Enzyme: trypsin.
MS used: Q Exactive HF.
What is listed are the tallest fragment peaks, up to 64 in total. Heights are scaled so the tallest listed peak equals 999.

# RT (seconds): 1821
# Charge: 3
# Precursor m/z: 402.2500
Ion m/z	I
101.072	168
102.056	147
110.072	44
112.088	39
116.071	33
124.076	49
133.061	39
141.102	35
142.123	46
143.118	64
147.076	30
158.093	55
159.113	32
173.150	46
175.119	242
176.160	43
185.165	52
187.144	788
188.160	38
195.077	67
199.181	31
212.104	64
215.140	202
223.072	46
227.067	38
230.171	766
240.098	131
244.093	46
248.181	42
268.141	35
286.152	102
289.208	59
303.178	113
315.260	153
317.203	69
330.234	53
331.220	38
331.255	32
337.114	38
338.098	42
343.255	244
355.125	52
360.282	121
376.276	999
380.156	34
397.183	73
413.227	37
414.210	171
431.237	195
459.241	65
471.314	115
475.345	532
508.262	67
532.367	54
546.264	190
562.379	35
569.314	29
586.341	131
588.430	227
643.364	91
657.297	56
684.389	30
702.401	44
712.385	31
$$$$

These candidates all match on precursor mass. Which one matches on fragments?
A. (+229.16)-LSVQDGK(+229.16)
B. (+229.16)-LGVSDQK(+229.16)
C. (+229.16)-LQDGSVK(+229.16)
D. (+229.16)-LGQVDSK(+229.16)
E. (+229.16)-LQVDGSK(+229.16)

Answer: C ((+229.16)-LQDGSVK(+229.16)). Match counts for b and y ions: 2 for A, 2 for B, 7 for C, 2 for D and 3 for E.

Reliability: secure, 99%
Peak labels: 101.072 is Q immonium; 230.171 is intact tag; 315.260 is a(1); 343.255 is b(1); 376.276 is y(1); 471.314 is b(2); 475.345 is y(2); 562.379 is y(3); 569.314 is b(3)-NH3; 586.341 is b(3); 643.364 is b(4); 712.385 is b(5)-H2O